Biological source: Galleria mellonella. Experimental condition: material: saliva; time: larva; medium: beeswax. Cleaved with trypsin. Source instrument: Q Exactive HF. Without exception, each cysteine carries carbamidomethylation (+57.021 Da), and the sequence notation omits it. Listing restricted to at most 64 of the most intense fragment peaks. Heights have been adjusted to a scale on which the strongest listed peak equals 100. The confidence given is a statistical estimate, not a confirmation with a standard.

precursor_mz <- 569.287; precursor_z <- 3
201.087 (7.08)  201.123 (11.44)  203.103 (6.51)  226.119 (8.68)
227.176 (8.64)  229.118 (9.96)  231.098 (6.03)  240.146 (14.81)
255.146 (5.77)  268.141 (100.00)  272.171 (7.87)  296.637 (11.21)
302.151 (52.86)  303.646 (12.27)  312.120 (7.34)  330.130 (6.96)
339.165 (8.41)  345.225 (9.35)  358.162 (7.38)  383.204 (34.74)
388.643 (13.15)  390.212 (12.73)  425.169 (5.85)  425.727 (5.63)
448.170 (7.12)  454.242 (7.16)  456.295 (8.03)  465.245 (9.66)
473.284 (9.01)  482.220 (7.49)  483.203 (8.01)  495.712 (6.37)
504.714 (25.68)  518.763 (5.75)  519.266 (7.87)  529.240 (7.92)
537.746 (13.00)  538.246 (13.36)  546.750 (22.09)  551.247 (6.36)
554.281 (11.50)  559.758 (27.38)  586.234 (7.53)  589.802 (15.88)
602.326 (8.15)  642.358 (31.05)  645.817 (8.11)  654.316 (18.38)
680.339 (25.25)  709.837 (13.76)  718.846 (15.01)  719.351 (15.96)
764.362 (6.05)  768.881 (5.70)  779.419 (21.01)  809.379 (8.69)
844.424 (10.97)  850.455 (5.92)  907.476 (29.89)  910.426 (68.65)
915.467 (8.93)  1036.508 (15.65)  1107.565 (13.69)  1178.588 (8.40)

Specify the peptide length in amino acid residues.
17 residues.

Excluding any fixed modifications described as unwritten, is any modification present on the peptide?
No reportable modification.

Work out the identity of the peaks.
- y2-NH3, 255.146
- y2, 272.171
- int EEA-H2O, 312.120
- int EEA, 330.130
- int VEE, 358.162
- y7^2, 390.212
- y8^2, 425.727
- y9^2, 454.242
- y4, 456.295
- y10^2, 518.763
- y11^2, 554.281
- y12^2, 589.802
- y6, 642.358
- y13-NH3^2, 645.817
- y13^2, 654.316
- y14-H2O^2, 709.837
- y14^2, 718.846
- y14^2+i, 719.351
- y7, 779.419
- y8, 850.455
- y9, 907.476
- y10, 1036.508
- y11, 1107.565
- y12, 1178.588

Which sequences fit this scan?
VAVEEAAEGAHGELAPR
Est. probability: 99%

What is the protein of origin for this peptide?
LOW QUALITY PROTEIN: calsyntenin-1 (LOC113519465, A0ABM3MNR2), residues 787 to 803.

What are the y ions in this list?
y2, y4, y6, y7, y8, y9, y10, y11, y12, y13 and y14.

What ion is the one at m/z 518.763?
Peak at m/z 518.763, assigned y10^2: the last 10 residues (EGAHGELAPR), charge 2+.

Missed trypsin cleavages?
None.